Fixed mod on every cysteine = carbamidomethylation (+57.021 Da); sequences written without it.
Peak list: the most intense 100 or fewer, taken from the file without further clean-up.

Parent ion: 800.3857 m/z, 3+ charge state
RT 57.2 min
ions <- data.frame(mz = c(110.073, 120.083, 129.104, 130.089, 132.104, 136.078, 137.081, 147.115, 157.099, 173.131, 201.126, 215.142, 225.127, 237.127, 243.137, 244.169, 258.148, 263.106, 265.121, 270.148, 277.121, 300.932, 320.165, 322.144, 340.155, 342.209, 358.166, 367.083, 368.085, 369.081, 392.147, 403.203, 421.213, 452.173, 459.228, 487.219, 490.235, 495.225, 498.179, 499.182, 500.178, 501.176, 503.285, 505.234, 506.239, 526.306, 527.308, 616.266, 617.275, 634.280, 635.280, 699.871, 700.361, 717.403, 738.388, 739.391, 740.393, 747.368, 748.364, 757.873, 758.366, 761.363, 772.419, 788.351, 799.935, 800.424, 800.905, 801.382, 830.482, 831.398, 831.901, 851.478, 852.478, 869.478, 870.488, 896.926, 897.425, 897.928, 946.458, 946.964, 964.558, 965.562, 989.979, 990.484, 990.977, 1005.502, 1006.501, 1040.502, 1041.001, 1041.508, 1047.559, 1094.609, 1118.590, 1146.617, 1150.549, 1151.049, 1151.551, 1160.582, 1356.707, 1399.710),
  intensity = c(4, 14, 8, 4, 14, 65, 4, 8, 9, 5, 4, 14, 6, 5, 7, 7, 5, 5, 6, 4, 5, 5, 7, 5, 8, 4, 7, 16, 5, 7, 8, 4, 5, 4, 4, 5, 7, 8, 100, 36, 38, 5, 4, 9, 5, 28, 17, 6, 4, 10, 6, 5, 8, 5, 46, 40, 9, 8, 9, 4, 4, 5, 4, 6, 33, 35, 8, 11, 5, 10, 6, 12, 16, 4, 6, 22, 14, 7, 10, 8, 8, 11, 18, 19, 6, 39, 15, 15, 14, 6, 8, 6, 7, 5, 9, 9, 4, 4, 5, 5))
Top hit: VGYTSVMFDGSHLPFEENLEK (strong)
Formula: C108H159N25O35S
Backbone bonds with an ion: 13 of 20
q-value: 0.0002
Measured neutral mass: 2398.135 Da
Peak assignments: 147.12 (y1 +K), 503.29 (y4 +NLE), 1005.50 (y8), 1118.59 (y9 +L), 1399.71 (y12 +GSH), 700.36 (y12++), 757.87 (y13++ +D), 831.40 (y14++ +F), 896.93 (y15++ +M), 946.46 (y16++ +V), 989.98 (y17++ +S), 1040.50 (y18++ +T), 748.36 (y19+++ +Y), 1150.55 (y20++ +G), 157.10 (b2 +VG), 320.17 (b3 +Y), 421.21 (b4 +T), 130.09 (y1-NH3), 258.15 (y2-H2O), 403.20 (b4-H2O), 490.24 (b5-H2O), 129.10 (a2), 322.14 (internal-GYT), 110.07 (Imm-H), 120.08 (Imm-F), 136.08 (Imm-Y), 137.08 (Imm-Y 13C), 831.90 (y14++ 13C), 897.43 (y15++ 13C), 897.93 (y15++ 13C2), 946.96 (y16++ 13C), 990.48 (y17++ 13C), 990.98 (y17++ 13C2), 1006.50 (y8 13C), 1041.00 (y18++ 13C), 1041.51 (y18++ 13C2), 1151.05 (y20++ 13C), 1151.55 (y20++ 13C2)

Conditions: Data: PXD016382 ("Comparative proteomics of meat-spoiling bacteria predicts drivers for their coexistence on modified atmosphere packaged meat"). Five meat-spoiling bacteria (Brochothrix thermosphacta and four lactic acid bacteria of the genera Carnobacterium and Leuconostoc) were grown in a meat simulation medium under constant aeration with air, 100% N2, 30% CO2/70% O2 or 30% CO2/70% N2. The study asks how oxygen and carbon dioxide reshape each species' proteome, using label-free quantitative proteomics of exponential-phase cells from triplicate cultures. Digest: trypsin. Instrument: Q Exactive HF-X, HCD.